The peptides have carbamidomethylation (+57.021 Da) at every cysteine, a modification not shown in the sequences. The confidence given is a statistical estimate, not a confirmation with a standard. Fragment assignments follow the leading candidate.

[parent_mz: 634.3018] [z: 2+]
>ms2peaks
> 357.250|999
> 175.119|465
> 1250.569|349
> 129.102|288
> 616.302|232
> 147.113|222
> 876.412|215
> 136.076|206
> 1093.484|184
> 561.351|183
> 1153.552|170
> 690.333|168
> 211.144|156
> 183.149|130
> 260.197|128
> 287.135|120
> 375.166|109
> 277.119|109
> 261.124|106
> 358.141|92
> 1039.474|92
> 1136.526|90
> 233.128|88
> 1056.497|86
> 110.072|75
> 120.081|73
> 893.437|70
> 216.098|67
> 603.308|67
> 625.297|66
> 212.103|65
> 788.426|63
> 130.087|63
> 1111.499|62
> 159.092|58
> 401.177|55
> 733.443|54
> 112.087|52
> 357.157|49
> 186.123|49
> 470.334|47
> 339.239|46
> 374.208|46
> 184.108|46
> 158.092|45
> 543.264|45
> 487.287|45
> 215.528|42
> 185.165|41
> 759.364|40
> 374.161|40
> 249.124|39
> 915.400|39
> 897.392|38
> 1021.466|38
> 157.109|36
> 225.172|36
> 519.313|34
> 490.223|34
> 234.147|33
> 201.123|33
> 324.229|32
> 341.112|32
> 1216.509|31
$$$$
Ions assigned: 175.119 (y1 +R); 893.437 (y6); 1056.497 (y7 +Y); 1153.552 (y8 +P); 212.103 (b2 +NP); 375.166 (b3 +Y); 1093.484 (b8); 157.109 (y1-H2O); 158.092 (y1-NH3); 543.264 (y4-NH3); 690.333 (y5-NH3); 876.412 (y6-NH3); 1039.474 (y7-NH3); 1136.526 (y8-NH3); 357.157 (b3-H2O); 358.141 (b3-NH3); 184.108 (a2); 625.297 (prec-H2O²⁺); 112.087 (immonium R-NH3); 120.081 (immonium F); 136.076 (immonium Y); 159.092 (immonium W)
Leading candidate: NPYWFNRDR - highly likely, 95%
Modified residues: none
Calculated mass: 1266.5894 Da
Explained intensity: 36%
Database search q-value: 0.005
Measured neutral mass: 1266.589 Da

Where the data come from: Source organism: Brachypodium distachyon. Sample details: material: leaf; health: healthy; extract: co-immunoprecipitation eluate, in-gel trypsin digest. Proteins were subjected to digestion with trypsin. Spectra were acquired on Q Exactive HF. Charge deconvolution was applied to those fragments whose charge was readable.